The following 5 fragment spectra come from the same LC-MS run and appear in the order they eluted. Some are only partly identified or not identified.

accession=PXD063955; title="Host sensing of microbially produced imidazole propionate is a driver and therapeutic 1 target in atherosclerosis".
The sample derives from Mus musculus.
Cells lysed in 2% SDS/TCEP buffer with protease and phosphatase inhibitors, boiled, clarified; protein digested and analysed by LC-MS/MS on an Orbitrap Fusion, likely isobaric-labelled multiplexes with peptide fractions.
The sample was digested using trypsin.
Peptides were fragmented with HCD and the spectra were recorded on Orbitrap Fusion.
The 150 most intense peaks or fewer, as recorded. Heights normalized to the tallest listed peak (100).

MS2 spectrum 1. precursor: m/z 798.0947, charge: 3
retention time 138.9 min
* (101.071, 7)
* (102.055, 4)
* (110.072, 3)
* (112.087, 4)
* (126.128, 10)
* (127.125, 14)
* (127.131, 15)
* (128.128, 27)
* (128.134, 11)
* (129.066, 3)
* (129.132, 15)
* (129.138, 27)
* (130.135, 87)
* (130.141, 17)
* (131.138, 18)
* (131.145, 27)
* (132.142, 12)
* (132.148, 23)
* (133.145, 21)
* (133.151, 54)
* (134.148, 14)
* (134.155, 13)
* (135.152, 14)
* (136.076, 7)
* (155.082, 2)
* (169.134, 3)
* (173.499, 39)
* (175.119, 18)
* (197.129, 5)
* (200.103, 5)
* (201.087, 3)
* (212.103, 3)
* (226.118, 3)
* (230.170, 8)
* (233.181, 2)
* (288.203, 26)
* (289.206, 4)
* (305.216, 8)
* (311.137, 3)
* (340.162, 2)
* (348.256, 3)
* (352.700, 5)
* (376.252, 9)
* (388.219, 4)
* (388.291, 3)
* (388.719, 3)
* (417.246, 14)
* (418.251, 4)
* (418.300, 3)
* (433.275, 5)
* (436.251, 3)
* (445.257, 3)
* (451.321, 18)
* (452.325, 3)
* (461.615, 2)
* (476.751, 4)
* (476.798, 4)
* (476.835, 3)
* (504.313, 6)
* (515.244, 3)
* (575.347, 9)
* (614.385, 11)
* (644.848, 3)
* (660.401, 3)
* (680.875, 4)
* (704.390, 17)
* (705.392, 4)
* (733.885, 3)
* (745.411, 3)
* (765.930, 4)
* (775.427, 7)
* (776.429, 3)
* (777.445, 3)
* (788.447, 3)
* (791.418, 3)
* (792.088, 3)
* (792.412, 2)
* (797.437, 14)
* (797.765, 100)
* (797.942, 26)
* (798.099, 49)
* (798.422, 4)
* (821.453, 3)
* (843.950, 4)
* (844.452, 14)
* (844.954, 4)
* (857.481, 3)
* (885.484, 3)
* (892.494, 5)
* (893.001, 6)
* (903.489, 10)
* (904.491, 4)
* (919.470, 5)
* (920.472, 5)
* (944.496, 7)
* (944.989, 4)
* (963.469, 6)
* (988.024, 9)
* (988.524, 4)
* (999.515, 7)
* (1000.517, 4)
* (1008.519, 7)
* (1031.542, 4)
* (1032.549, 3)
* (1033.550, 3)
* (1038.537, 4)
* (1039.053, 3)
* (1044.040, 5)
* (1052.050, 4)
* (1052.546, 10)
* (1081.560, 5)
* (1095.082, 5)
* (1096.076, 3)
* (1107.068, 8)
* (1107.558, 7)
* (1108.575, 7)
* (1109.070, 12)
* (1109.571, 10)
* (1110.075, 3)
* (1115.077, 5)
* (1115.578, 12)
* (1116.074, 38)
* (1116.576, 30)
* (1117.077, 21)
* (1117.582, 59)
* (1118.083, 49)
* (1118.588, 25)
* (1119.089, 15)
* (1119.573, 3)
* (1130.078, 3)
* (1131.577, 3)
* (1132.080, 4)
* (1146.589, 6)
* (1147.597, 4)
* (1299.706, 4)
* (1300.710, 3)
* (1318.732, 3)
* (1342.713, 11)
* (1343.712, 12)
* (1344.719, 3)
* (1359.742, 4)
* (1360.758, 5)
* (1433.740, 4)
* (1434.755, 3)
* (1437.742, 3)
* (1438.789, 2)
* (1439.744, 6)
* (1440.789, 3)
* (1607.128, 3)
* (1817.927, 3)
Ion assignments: none
Likeliest peptide: no reliable match
Several fragments fit a peptide of similar m/z: (tmtpro)-AQAEAQQPVFNTLRDELR [z=3] - y1 175.119, y2 288.203, y3 417.246, b2 504.313, b3 575.347, b4 704.390, b5 775.427, b6 903.489, b7 1031.542, y11 1359.742

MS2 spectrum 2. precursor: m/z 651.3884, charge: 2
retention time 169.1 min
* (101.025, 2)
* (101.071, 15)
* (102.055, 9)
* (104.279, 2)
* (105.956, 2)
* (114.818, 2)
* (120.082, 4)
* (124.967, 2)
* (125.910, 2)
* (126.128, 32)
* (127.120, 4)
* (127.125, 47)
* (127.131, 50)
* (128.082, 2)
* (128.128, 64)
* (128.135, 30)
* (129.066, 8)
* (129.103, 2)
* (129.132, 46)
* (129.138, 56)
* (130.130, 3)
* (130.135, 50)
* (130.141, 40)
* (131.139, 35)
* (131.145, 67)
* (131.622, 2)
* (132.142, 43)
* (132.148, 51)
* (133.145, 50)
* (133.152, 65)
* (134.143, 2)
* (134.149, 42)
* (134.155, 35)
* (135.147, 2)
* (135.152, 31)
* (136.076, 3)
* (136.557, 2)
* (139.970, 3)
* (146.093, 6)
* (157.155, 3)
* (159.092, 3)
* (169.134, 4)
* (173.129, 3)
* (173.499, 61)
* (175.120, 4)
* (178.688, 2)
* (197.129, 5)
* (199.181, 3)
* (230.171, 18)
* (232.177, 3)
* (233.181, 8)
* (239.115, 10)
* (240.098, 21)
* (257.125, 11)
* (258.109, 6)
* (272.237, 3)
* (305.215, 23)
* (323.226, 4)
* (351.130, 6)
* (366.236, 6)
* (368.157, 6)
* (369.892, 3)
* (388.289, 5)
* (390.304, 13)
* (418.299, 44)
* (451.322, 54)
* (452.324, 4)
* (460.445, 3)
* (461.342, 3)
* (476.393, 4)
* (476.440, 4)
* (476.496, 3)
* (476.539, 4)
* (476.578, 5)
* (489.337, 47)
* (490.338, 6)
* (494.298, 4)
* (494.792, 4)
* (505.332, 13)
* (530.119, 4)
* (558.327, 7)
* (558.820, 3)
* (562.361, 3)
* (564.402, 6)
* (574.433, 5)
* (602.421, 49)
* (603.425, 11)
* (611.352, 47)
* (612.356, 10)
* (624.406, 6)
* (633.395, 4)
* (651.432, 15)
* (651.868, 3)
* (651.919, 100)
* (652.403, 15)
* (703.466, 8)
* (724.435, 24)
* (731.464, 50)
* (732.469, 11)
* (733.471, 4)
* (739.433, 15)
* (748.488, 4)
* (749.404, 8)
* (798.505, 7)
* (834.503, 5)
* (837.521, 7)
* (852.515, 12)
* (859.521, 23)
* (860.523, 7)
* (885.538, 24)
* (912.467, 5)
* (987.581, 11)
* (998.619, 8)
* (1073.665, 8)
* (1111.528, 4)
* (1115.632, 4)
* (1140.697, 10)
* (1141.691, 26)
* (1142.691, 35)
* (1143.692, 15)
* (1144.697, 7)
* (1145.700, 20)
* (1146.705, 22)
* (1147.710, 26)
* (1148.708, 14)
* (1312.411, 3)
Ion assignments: none
Likeliest peptide: unknown

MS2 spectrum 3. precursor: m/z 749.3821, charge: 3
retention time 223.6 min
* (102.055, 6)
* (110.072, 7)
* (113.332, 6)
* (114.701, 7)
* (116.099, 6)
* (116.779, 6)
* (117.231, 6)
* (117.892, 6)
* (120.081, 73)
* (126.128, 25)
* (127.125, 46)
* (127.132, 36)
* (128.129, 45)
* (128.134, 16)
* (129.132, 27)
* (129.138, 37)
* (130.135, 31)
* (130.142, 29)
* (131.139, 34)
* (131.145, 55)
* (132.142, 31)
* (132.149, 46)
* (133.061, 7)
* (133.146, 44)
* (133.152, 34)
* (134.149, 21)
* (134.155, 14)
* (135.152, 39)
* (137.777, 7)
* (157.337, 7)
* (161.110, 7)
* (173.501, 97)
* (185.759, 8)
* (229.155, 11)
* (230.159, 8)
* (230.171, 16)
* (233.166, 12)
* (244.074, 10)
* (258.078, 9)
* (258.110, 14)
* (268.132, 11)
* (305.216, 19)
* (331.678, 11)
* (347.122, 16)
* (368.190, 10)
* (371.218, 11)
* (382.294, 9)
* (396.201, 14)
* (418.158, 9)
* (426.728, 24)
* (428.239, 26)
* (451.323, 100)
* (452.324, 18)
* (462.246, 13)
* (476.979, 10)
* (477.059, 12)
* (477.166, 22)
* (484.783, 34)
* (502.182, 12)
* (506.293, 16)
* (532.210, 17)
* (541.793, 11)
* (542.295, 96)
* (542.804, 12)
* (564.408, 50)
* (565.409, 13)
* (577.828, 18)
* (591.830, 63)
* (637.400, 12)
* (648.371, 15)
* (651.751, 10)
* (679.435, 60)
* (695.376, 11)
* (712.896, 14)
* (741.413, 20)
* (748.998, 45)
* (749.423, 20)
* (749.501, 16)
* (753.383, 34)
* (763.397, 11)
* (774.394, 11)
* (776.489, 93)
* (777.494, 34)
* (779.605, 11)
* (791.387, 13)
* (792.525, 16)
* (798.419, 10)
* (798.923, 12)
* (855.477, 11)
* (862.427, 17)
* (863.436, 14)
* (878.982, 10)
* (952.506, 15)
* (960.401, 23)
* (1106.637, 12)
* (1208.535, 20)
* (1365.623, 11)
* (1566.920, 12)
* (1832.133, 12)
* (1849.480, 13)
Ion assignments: none
Likeliest peptide: no confident match

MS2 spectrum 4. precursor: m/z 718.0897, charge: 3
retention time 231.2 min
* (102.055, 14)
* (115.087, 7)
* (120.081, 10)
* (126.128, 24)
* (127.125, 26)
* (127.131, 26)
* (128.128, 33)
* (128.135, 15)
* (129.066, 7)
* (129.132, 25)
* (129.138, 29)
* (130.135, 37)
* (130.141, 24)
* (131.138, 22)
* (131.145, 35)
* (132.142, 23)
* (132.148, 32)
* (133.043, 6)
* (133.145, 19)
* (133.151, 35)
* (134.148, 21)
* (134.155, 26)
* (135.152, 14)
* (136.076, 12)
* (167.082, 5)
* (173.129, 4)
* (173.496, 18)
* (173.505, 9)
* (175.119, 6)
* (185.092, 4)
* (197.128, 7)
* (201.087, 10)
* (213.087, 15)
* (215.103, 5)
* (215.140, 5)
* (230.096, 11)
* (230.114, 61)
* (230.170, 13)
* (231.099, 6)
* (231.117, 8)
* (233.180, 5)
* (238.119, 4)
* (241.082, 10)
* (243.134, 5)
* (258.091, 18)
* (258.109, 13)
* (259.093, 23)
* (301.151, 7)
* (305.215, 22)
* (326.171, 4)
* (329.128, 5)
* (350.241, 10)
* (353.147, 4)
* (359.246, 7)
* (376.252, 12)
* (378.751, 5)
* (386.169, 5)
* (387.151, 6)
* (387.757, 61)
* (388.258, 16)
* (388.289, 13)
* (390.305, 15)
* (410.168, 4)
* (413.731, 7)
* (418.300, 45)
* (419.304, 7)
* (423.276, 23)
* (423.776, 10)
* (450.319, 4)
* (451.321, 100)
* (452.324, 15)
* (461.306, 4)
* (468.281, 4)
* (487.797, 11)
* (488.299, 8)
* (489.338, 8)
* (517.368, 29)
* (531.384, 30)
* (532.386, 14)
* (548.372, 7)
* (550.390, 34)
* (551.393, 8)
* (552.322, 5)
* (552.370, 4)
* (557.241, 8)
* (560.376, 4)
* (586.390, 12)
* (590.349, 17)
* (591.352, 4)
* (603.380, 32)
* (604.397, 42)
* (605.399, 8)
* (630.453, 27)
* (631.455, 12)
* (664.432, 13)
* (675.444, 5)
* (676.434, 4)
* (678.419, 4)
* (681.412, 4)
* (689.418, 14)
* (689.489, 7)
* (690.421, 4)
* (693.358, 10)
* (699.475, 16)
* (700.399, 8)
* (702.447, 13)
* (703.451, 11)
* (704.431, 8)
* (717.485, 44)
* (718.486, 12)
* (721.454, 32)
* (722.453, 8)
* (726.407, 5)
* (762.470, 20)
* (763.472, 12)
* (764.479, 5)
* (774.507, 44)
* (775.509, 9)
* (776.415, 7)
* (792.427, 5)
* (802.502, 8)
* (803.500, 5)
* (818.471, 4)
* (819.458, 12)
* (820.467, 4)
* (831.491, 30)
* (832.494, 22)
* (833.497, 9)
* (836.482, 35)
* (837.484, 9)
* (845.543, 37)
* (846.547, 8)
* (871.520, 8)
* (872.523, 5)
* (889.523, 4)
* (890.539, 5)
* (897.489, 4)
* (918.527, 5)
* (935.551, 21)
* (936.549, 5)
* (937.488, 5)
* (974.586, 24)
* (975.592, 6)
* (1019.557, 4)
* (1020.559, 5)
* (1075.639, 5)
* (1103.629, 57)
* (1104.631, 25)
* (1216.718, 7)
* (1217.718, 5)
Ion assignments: none
Likeliest peptide: unidentified

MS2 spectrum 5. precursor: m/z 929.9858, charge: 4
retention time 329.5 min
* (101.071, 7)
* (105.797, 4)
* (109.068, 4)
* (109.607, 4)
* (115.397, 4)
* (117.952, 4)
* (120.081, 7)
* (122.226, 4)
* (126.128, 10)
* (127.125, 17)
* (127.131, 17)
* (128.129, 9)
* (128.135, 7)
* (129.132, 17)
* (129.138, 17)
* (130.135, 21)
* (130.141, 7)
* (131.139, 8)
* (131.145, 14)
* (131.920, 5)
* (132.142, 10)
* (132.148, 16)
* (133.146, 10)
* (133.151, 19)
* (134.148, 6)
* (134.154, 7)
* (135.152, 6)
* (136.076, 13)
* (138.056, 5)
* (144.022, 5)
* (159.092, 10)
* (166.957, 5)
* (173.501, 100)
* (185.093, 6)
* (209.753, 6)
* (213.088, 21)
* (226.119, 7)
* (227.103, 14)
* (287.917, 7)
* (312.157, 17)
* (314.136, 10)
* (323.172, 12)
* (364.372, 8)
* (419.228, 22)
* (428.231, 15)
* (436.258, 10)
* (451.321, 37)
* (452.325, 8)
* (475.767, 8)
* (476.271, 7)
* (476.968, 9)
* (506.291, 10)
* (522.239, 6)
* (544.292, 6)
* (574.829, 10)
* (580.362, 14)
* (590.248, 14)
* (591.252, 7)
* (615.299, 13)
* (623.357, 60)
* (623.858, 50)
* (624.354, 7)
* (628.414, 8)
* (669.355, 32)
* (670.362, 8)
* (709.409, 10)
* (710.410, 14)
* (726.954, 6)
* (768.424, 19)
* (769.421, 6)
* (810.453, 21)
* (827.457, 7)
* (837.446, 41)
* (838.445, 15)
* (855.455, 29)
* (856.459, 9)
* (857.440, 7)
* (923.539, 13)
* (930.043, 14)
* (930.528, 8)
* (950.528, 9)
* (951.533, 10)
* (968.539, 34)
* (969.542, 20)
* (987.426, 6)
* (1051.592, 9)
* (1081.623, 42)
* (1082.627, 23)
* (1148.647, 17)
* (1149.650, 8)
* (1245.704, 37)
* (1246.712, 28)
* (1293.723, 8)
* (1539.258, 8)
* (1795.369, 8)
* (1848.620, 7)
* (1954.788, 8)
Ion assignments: none
Likeliest peptide: not identified
Several fragments fit a peptide of similar m/z: (tmtpro)-SNYVSLLPDVYDWPESSLTPPQITEEK(tmtpro) [z=4] - y1 451.321, b2 506.291, y2 580.362, b3 669.355, y3 709.409, b4 768.424, y4 810.453, b5 855.455, y5 923.539, b6 968.539, y6 1051.592, b7 1081.623, y7 1148.647, y8 1245.704